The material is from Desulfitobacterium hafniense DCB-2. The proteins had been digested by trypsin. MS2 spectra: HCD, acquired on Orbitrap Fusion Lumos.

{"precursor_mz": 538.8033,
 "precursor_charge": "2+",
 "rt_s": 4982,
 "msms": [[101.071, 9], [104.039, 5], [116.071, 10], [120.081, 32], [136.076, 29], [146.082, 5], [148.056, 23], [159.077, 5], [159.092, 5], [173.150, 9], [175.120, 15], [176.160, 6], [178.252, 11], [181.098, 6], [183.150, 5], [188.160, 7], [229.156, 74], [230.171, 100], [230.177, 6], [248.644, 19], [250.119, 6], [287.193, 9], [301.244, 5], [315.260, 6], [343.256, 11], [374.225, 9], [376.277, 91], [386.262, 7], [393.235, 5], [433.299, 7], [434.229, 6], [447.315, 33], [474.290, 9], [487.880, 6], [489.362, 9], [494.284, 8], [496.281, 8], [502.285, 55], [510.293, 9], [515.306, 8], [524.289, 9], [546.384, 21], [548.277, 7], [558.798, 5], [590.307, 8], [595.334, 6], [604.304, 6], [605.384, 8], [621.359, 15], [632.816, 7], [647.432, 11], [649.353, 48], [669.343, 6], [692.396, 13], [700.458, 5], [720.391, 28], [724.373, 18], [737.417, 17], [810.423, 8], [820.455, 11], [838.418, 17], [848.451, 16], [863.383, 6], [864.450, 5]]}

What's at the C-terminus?
Leucine or isoleucine, written L/I.

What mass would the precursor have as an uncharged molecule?
1075.592 Da. Working: subtract the proton mass 1.00728 from the m/z, then multiply by 2.

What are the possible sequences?
(+229.16)-GSQFAQPL, near certain

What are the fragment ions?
{"230.17": "intact tag", "229.16": "y2", "502.29": "b3", "649.35": "b4", "120.08": "imm. F", "720.39": "b5", "848.45": "b6", "621.36": "a4", "692.40": "a5", "820.46": "a6", "474.29": "a3", "287.19": "b1", "101.07": "imm. Q", "374.23": "b2"}

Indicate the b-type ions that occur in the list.
b1, b2, b3, b4, b5 and b6.

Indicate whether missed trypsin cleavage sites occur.
Missed cleavages: none.